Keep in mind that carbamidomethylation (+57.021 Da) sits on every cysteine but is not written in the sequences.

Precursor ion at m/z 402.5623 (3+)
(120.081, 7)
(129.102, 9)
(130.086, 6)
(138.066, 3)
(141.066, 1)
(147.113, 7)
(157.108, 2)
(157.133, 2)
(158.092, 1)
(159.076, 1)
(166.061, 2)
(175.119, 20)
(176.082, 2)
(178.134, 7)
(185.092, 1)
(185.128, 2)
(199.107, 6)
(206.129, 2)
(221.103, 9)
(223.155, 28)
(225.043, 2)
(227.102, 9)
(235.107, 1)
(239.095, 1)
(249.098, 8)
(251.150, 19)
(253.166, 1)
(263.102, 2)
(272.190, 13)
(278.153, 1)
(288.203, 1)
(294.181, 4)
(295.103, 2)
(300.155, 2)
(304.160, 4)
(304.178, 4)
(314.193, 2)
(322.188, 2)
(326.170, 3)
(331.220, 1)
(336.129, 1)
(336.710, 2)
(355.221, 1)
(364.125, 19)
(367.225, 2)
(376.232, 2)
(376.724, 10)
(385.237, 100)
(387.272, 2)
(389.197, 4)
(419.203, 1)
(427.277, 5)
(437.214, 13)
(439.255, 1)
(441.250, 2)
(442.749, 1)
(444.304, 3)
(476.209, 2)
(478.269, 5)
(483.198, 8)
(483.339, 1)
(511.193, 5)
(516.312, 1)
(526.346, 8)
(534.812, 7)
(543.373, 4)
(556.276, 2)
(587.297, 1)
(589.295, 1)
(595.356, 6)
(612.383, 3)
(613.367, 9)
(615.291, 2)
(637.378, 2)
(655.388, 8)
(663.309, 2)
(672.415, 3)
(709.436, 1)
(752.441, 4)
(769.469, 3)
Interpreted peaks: 157.108 (y1-H2O), 157.133 (internal-LA-CO), 158.092 (y1-NH3), 175.119 (y1), 185.128 (internal-LA), 199.107 (internal-PE-CO), 223.155 (a2), 227.102 (internal-PE), 251.150 (b2), 272.190 (y4++), 300.155 (internal-LAD), 304.178 (b3-H2O), 314.193 (y2-NH3), 322.188 (b3), 326.170 (internal-PEV), 331.220 (y2), 336.710 (y5++), 376.232 (y6-H2O++), 376.724 (y6-NH3++), 385.237 (y6++), 419.203 (b4-H2O), 427.277 (y3-NH3), 437.214 (b4), 439.255 (internal-PEVL), 442.749 (y7++), 444.304 (y3), 478.269 (y8++), 526.346 (y4-NH3), 534.812 (y9++), 543.373 (y4), 595.356 (internal-PEVLR), 655.388 (y5-NH3), 663.309 (b6), 672.415 (y5), 752.441 (y6-NH3), 769.469 (y6)
Match: HLADPEVLRR
Est. probability: 99%
Other possibilities: none in contention
PTMs: none | Calculated monoisotopic mass: 1204.6677 Da | Measured neutral mass: 1204.665 Da | Residues whose order the peaks leave open: none

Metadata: Protease used: trypsin. Instrument of acquisition: Orbitrap Fusion.